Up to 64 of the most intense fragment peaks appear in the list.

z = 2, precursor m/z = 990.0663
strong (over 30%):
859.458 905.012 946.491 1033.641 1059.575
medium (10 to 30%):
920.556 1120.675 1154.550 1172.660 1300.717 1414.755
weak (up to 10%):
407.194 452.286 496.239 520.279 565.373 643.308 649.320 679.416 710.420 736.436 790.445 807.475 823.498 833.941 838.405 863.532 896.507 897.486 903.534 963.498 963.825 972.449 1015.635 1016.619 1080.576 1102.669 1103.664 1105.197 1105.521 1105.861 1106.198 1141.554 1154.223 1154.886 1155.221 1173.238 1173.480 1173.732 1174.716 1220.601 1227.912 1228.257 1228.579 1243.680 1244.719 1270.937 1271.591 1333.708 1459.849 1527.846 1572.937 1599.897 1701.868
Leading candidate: GIPIAINGALLSPLEIMEK (prob. 99%)
Modified residues: none | Matched intensity: 73% | Bond coverage: 12 of 18
Assigned peaks: [(407.194, "y3"), (520.279, "y4"), (649.320, "y5"), (859.458, "y7"), (946.491, "y8"), (1059.575, "y9"), (1172.660, "y10"), (1300.717, "y12"), (1414.755, "y13"), (1527.846, "y14"), (905.012, "y17^2"), (452.286, "b5"), (565.373, "b6"), (679.416, "b7"), (736.436, "b8"), (807.475, "b9"), (920.556, "b10"), (1033.641, "b11"), (1120.675, "b12"), (1459.849, "b15"), (1572.937, "b16"), (896.507, "y17-NH3^2"), (790.445, "b9-NH3"), (903.534, "b10-NH3"), (1015.635, "b11-H2O"), (1016.619, "b11-NH3"), (1102.669, "b12-H2O")]

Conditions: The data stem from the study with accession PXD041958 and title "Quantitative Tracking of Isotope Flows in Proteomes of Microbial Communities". The protease used was trypsin. Fragmentation: CID; instrument: LTQ Orbitrap Velos.